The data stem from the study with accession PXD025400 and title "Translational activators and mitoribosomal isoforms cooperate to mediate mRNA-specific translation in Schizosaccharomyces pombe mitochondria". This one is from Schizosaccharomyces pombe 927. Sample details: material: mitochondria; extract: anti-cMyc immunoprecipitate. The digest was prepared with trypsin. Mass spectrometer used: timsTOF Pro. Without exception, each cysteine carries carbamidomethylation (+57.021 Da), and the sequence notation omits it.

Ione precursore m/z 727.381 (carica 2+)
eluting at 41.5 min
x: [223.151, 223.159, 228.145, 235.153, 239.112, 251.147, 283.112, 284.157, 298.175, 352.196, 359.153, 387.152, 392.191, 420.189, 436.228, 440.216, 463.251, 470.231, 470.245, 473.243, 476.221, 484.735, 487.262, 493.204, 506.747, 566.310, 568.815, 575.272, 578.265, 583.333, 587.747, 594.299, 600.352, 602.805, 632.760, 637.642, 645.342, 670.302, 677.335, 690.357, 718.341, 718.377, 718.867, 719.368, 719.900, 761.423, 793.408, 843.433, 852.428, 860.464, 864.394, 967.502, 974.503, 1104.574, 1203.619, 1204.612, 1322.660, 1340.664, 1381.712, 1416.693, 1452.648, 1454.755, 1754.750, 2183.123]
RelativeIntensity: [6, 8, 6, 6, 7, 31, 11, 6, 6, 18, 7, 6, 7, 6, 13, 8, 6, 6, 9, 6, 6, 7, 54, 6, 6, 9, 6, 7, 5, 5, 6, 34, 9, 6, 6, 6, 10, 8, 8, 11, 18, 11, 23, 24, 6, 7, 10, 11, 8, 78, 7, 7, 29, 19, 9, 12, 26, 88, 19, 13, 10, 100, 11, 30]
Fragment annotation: 223.159 is a(2); 239.112 is internal-HT; 251.147 is b(2); 352.196 is b(3); 470.231 is y(4)-NH3; 487.262 is y(4); 594.299 is b(5); 600.352 is y(5); 718.377 is p-H2O++; 718.867 is p-NH3++; 719.368 is p-NH3++ iso1; 843.433 is y(7)-NH3; 860.464 is y(7); 967.502 is b(8); 974.503 is y(8); 1203.619 is y(10); 1204.612 is y(10) iso1; 1322.660 is y(11)-H2O; 1340.664 is y(11)
Shortlist:
* IHTQNPYIPTNR - 0.99
Molecular formula: C64H100N20O19
Calculated monoisotopic mass: 1452.7474 Da
Backbone bonds with an ion: 7 of 11
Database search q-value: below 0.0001
Protein match: Probable phosphatidylglycerophosphatase, mitochondrial (gep4, Q9Y7U3)
Position in protein: 196-207